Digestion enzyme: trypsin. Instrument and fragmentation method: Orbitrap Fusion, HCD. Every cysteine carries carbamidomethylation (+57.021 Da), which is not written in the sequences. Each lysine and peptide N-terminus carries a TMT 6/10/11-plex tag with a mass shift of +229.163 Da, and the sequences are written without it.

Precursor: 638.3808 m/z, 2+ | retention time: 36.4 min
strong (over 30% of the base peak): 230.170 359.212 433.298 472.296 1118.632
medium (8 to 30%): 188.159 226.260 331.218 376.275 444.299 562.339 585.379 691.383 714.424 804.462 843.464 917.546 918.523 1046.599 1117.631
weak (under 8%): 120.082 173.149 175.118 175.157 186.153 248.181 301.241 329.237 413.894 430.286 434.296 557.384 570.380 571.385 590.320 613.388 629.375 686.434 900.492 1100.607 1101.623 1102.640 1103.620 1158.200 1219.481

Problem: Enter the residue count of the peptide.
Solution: It contains 7 residues.

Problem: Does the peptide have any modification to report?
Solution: Nope.

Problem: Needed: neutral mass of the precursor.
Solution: That works out to 1274.747 Da: (m/z − 1.00728) × 2.

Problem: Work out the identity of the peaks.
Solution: 376.275 y1+ +K, 433.298 y2+ +G, 562.339 y3+ +E, 691.383 y4+ +E, 804.462 y5+ +L, 917.546 y6+ +L, 359.212 b1+ +E, 472.296 b2+ +L, 585.379 b3+ +L, 714.424 b4+ +E, 843.464 b5+ +E, 900.492 b6+ +G, 331.218 a1+, 444.299 a2+, 557.384 a3+, 629.375 precursor-H2O++, 230.170 intact tag

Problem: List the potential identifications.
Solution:
- ELLEEGK [high, 99%]